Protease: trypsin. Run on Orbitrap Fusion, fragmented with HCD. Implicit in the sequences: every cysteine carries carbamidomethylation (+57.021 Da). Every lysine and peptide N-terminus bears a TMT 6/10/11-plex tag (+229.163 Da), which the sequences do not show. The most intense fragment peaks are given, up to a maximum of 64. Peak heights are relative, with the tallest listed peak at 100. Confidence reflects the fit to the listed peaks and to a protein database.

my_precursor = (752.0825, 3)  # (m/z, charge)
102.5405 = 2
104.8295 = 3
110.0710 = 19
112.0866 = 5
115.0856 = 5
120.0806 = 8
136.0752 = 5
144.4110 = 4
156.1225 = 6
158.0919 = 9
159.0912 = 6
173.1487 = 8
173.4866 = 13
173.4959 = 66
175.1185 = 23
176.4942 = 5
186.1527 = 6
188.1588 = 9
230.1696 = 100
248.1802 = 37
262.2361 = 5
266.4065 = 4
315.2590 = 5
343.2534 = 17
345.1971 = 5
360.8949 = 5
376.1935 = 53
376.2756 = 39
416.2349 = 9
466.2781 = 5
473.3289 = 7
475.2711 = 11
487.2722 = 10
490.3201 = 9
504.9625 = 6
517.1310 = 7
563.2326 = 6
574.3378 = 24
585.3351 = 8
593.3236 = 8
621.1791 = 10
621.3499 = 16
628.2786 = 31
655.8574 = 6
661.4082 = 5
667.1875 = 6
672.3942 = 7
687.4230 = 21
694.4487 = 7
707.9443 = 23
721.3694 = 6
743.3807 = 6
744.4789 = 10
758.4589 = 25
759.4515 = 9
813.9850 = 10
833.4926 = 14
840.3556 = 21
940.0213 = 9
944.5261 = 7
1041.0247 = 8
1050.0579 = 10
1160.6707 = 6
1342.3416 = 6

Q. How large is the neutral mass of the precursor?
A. The neutral mass is 2253.226 Da, from (m/z − 1.00728) × 3.

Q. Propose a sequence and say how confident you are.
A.
- SSAVLAWLKPDHDGGSR: almost certain, 99%

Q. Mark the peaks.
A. y1 (175.1185); y4 (376.1935); y6 (628.2786); y8 (840.3556); y10^2+ (655.8574); b3 (475.2711); b4 (574.3378); b5 (687.4230); b6 (758.4589); b9^2+ (707.9443); b11^2+ (813.9850); b13^2+ (940.0213); y1-17 (158.0919); imm H (110.0710); imm R-17 (112.0866); imm W (159.0912); whole tag (230.1696)

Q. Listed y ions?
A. y1, y4, y6, y8 and y10.

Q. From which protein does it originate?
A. Titin (A0A480SN35), residues 23335 to 23351; number of other genes with the same peptide: 18.

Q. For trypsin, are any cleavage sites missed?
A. It has none.